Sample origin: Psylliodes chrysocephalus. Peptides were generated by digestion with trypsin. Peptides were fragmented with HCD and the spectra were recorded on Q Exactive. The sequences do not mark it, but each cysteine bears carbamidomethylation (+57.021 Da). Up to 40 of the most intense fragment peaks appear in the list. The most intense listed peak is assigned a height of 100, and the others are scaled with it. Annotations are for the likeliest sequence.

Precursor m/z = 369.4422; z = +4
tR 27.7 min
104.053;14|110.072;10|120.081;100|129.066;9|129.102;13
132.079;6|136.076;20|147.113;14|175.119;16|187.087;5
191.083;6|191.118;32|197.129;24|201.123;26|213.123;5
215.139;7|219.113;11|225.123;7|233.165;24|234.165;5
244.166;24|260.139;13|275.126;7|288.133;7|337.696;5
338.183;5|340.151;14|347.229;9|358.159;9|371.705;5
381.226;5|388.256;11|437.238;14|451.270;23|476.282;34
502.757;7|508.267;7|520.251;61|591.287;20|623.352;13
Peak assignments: 147.113 -> y1 +K, 244.166 -> y2 +P, 381.226 -> y3 +H, 191.118 -> y3^2+, 437.238 -> y7^2+, 502.757 -> y8^2+ +M, 358.159 -> b3 +EID, 129.102 -> y1-H2O, 371.705 -> y6-NH3^2+, 225.123 -> b2-H2O, 340.151 -> b3-H2O, 215.139 -> a2, 104.053 -> M immonium, 110.072 -> H immonium
Interpretation: EIDIMNQLHHPK, almost certain, 99%
Molecular formula: C64H103N19O19S; Theoretical neutral mass: 1473.7398 Da; Share of listed intensity explained: 27%; Protein: non-specific serine/threonine protein kinase (PSYICH_LOCUS4557, A0A9P0CR31); Measured neutral mass: 1473.740 Da; Order not shown by the fragments: E1-D3, N6-H9